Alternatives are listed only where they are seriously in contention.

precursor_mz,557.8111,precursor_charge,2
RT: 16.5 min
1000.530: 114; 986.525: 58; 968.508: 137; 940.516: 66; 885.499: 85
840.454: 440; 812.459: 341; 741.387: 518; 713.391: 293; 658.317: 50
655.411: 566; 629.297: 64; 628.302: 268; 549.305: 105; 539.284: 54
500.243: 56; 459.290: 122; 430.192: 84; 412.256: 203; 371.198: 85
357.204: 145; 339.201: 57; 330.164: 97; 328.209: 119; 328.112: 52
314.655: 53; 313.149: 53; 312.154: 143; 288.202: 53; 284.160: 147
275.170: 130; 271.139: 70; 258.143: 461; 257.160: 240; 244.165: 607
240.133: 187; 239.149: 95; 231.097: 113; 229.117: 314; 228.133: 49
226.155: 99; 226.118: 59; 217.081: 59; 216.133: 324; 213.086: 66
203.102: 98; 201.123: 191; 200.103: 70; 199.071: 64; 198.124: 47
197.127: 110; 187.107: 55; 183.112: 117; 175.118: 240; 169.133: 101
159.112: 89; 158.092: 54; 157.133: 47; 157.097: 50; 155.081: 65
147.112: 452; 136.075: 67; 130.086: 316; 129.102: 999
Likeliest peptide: VDREQLVQK (very high, 99%)
Modifications: none; Elemental formula: C47H83N15O16; Mass error: -5.9 ppm; Intensity explained: 51%; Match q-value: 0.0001; Protein match: 14-3-3 protein gamma (Ywhag, P61982); Taxon: Mus musculus; Residues whose order the peaks leave open: V1-R3
Ion assignments: y1-H2O 129.102; y1-NH3 130.086; y1 147.112; a2 187.107; y4++ 244.165; y2-H2O 257.160; y2-NH3 258.143; y2 275.170; b5++ 314.655; b3 371.198; b4 500.243; b5 628.302; a6 713.391; b6 741.387; a7 812.459; b7 840.454; a8 940.516; b8 968.508

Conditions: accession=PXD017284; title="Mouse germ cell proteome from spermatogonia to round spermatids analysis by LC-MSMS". The sample comes from Mus musculus. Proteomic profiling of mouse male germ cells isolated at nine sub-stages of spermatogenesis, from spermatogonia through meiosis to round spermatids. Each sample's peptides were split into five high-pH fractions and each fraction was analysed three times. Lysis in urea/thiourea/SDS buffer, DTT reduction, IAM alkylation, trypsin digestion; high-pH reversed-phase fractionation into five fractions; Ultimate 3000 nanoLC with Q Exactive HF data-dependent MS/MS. Sample details: material: male germ cells; fraction: fraction 1. Enzyme used for proteolysis: trypsin. Acquisition: HCD on Q Exactive HF.